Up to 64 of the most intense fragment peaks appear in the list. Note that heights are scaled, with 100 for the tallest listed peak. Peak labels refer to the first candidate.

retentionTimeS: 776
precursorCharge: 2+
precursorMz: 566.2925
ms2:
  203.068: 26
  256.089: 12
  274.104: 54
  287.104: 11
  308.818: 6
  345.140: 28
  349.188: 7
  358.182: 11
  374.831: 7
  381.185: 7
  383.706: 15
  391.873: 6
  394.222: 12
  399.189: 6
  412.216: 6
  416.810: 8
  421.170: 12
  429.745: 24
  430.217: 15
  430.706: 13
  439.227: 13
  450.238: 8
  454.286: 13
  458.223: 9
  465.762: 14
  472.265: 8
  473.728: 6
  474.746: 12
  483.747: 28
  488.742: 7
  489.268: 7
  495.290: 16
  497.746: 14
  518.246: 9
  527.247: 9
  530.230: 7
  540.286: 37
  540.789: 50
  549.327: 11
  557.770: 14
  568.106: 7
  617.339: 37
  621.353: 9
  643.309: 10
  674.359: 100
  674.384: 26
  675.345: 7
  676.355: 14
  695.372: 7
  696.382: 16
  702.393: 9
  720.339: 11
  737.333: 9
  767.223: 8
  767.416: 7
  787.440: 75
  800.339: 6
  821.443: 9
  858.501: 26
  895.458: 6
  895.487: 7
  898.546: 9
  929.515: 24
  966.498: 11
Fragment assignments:
674.359: y(6)
787.440: y(7)
274.104: b(3)
617.339: y(5)
345.140: b(4)
203.068: b(2)
929.515: y(9)
429.745: y(8)(2+)
557.770: precursor-17(2+)
256.089: b(3)-18
394.222: y(7)(2+)
643.309: b(7)
458.223: b(5)
Proposed sequence: SDAALGQAKDR
Match probability: 0.99
Also possible: none in contention
Formula: C45H78N16O18
Matched intensity: 41%
Bonds covered: 6 of 10
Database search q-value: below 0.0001
Source protein: site-specific DNA-methyltransferase (adenine-specific) (CCNA_00869, A0A0H3C6H9)
Organism: Caulobacter vibrioides
Measured neutral mass: 1130.570 Da
Order not shown by the fragments: S1-D2, A8-R11

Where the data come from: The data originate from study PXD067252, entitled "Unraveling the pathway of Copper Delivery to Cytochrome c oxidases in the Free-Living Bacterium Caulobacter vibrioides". The sample under study is from Caulobacter vibrioides NA1000. Conditions of this sample: strain: NA1000; material: whole cells. Digest: trypsin. Mass spectrometer: timsTOF Pro.